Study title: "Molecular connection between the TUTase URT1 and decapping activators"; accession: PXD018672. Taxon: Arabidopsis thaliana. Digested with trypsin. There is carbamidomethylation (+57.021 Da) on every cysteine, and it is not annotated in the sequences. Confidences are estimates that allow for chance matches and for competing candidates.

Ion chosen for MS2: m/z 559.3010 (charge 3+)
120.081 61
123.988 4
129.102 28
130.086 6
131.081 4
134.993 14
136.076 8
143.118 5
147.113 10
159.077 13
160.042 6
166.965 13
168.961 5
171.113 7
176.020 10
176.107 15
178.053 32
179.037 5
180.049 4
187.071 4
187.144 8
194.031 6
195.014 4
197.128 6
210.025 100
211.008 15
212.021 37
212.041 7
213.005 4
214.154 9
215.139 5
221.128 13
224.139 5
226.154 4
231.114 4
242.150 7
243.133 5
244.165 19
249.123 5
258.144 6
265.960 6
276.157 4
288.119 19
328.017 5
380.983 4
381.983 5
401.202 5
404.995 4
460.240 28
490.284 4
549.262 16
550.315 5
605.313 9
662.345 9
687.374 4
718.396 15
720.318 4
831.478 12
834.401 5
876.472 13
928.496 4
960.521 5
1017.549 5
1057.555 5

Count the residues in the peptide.
Number of residues: 14.

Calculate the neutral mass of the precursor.
It comes to 1674.881 Da, via (m/z − 1.00728) × 3.

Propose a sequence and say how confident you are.
FTELKEQLQVPSEK (0.99)

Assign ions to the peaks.
147.113 -> y_1+; 276.157 -> y_2+; 460.240 -> y_4+; 687.374 -> y_6+; 928.496 -> y_8+; 1057.555 -> y_9+; 249.123 -> b_2+; 129.102 -> y_1-H2O+; 130.086 -> y_1-NH3+; 258.144 -> y_2-H2O+; 231.114 -> b_2-H2O+; 221.128 -> a_2+; 120.081 -> imm. F

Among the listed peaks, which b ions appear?
b2.

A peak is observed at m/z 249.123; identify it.
m/z 249.123 represents b_2+, namely the first 2 residues (FT), charge 1+.

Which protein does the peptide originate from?
Zinc finger BED domain-containing protein DAYSLEEPER (HAT, Q9M2N5), residues 376 to 389 (not unique: other genes encoding it, 2).

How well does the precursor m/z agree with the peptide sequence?
With a calculated m/z of 559.3016, the error comes to -1.0 ppm.